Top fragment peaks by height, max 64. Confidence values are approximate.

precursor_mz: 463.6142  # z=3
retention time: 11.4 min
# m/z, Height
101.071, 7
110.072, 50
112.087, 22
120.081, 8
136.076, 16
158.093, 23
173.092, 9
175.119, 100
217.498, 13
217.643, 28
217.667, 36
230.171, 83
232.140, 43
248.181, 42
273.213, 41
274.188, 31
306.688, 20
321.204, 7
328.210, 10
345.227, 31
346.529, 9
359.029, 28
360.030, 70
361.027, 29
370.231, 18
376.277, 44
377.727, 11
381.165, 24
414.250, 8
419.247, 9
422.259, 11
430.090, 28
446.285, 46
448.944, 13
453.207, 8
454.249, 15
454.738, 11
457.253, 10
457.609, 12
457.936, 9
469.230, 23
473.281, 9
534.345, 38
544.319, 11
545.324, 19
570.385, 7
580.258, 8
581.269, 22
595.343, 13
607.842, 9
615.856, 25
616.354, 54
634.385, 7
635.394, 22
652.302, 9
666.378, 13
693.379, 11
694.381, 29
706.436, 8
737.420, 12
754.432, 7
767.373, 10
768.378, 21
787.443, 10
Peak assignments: {"y1": 376.277, "y3": 534.345, "y4": 635.394, "y5": 706.436, "b3²⁺": 306.688, "b5": 754.432, "b5²⁺": 377.727, "y2-NH3": 446.285, "b3-NH3": 595.343, "b4-NH3": 666.378, "b5-NH3": 737.420, "b6-H2O²⁺": 419.247, "parent-H2O³⁺": 457.609, "parent-NH3³⁺": 457.936, "imm. R-NH3": 112.087, "whole tag": 230.171}
Top hit: (+229.16)-RPEAATASK(+229.16)
Estimated probability: 98%
PTMs: a TMT 6/10/11-plex tag on the N-terminus and a TMT 6/10/11-plex tag on K9 | Chemical formula: C54[13C]8H107N15[15N]2O18 | Error: +1.3 ppm | Matched intensity: 26% | Bonds covered: 5 of 8 | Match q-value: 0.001 | Measured neutral mass: 1387.821 Da | Order taken from the database: R1-E3, A7-S8

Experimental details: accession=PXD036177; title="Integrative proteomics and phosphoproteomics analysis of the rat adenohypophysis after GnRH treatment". Derived from Rattus norvegicus. The sample: material: adenohypophysis; multiplexed conditions: negative control and GnRH (gonadorelin) treated. The proteins were cleaved with trypsin. Mass spectrometer Q Exactive HF, fragmentation HCD.